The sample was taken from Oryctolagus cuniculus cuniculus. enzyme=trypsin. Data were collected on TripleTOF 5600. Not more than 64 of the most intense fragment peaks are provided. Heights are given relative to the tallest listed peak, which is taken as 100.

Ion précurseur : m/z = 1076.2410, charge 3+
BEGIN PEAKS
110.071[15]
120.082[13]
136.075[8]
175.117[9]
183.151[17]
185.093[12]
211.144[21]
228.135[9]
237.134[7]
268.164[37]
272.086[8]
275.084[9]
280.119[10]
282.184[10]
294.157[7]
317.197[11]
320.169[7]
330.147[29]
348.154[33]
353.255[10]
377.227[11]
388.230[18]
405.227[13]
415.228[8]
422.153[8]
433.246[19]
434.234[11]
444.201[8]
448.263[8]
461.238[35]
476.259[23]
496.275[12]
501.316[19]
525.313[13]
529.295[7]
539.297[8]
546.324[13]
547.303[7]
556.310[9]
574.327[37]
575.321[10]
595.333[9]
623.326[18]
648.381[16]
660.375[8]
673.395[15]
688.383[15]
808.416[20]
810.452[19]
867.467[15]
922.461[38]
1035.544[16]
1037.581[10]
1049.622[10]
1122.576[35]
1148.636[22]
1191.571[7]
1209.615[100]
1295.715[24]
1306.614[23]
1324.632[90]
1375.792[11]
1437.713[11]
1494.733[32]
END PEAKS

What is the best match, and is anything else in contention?
GGIPSYLLVHGPLAFPLGLDSSLNC[Carbamidomethyl]FLAAAR
Probability correct: 99%
Not ruled out: -

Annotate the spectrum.
1209.615 (y11); 1324.632 (y12); 922.461 (y8); 574.327 (internal-PSYLL); 268.164 (internal-GIP); 1122.576 (y10); 461.238 (internal-IPSY); 348.154 (internal-PSY); 1494.733 (y14); 330.147 (internal-PSY-H2O); 1306.614 (y12-H2O); 211.144 (internal-IP); 808.416 (y7); 810.452 (b16^2); 501.316 (y5); 388.230 (y4); 183.151 (internal-IP-CO); 648.381 (y6); 1035.544 (y9); 688.383 (b14^2); 673.395 (internal-PSYLLV); 110.071 (imm H); 120.082 (imm F); 405.227 (internal-HGPL); 496.275 (internal-PLGLD); 185.093 (internal-PS); 317.197 (y3); 1437.713 (y13); 1375.792 (b14); 1037.581 (b10); 282.184 (internal-PLA); 275.084 (internal-NC[Carbamidomethyl]); 228.135 (b3); 175.117 (y1); 422.153 (internal-NC[Carbamidomethyl]F); 136.075 (imm Y); 237.134 (internal-VH); 294.157 (internal-VHG)

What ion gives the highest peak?
That peak, m/z 1209.615, is y11: the last 11 residues (SSLNCFLAAAR), charge 1+.

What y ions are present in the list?
y1, y3, y4, y5, y6, y7, y8, y9, y10, y11, y12, y13 and y14.

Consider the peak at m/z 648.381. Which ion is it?
m/z 648.381: y6, the last 6 residues (FLAAAR), charge 1+.

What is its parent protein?
TRPM8 channel-associated factor 3 (LOC100358868, G1SF28), residues 232 to 262.